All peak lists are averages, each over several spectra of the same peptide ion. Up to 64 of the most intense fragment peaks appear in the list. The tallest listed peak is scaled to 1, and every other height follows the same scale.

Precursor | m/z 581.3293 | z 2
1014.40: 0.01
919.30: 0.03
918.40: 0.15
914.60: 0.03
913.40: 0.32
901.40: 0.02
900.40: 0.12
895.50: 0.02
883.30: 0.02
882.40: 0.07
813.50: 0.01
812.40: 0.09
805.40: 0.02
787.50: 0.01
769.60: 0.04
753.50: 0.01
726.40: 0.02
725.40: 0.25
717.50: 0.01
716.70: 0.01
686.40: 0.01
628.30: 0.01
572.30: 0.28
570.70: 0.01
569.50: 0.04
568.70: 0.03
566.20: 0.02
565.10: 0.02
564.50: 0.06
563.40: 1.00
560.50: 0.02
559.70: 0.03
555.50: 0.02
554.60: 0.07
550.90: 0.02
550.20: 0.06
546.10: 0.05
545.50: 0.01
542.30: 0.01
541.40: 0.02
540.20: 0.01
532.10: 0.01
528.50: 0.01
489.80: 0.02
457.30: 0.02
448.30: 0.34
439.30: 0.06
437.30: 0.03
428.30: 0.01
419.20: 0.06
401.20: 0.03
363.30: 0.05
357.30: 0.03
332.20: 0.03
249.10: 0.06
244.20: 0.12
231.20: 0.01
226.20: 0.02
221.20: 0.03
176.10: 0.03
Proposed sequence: FTTSPSLAIPK 99%
Mods: none
Chemical formula: C54H88N12O16
Calculated mass: 1160.6441 Da
Explained intensity: 52%
Bond coverage: 5 of 10
Protein: Acetyl-CoA acetyltransferase (erg10, Q9UQW6)
Organism: Schizosaccharomyces pombe
Residues whose order the peaks leave open: F1-T2, P5-A8, P10-K11
Fragment matches:
| m/z | ion |
|---|---|
| 221.20 | a2 |
| 244.20 | y2 |
| 249.10 | b2 |
| 332.20 | b3-H2O |
| 357.30 | y3 |
| 363.30 | y7²⁺ |
| 419.20 | b4-H2O |
| 437.30 | b4 |
| 448.30 | y9-H2O²⁺ |
| 572.30 | p-H2O²⁺ |
| 725.40 | y7 |
| 726.40 | y7 13C |
| 805.40 | b8 |
| 812.40 | y8 |
| 813.50 | y8 13C |
| 900.40 | b9-H2O |
| 901.40 | b9-H2O 13C |
| 913.40 | y9 |
| 914.60 | y9 13C |
| 918.40 | b9 |
| 919.30 | b9 13C |

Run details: The analysed material came from Schizosaccharomyces pombe. The experiment used CID for fragmentation. Expect fragment mass errors of up to 0.5 m/z.